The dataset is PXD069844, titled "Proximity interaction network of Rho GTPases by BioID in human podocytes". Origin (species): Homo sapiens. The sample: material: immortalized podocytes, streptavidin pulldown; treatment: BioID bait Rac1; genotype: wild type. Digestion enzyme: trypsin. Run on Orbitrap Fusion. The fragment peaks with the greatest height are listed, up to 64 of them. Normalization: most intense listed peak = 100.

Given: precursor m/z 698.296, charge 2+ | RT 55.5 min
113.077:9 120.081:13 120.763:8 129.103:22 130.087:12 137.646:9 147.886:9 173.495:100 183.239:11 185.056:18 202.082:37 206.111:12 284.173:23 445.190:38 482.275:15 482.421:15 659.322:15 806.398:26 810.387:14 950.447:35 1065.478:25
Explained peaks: 284.173 = y2 +HK | 445.190 = y3 +C(cm) | 659.322 = y5 +TI | 806.398 = y6 +F | 950.447 = y8 +GS | 1065.478 = y9 +D | 202.082 = b2 +SN | 129.103 = y1-H2O | 130.087 = y1-NH3 | 185.056 = b2-NH3 | 120.081 = imm. F
Potential peptides:
* SNEDGSFTIC(cm)HK, 0.99
Modified residues: carboxymethylation on C10; Chemical formula: C57H86N16O23S; Monoisotopic mass: 1394.5772 Da; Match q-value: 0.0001